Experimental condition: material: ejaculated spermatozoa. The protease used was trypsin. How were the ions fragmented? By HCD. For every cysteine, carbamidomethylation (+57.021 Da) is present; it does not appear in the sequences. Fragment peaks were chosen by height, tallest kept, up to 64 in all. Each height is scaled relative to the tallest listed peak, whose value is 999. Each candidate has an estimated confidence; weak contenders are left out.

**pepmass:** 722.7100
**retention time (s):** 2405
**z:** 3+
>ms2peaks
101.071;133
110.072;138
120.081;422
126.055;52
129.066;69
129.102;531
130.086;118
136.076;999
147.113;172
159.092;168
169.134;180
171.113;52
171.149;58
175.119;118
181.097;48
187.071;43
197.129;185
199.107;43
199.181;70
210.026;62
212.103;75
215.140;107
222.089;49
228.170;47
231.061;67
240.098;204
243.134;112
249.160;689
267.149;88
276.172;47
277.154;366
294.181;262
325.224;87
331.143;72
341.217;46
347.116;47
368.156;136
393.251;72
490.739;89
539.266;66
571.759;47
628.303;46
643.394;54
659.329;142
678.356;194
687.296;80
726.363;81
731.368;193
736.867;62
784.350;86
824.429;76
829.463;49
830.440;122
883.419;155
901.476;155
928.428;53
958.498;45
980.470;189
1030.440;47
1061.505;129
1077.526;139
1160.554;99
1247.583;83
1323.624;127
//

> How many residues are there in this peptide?
It has 18 residues.

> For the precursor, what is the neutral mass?
It is 2165.108 Da, since (m/z − 1.00728) × 3 gives that value.

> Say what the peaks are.
y1: 147.113
y2: 294.181
y3: 393.251
y3^2: 197.129
y5: 643.394
y7: 829.463
y8: 958.498
y10: 1160.554
y11: 1323.624
y12^2: 726.363
y14^2: 824.429
b2: 277.154
y1-H2O: 129.102
y1-NH3: 130.086
y2-H2O: 276.172
a2: 249.160
EG internal: 187.071
IE-CO internal: 215.140
VK internal: 228.170
IE internal: 243.134
PVK internal: 325.224
immonium H: 110.072
immonium F: 120.081
immonium Y: 136.076

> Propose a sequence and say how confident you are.
YLIEPVKYSDEGEHLVFK
Conf.: near certain, 99%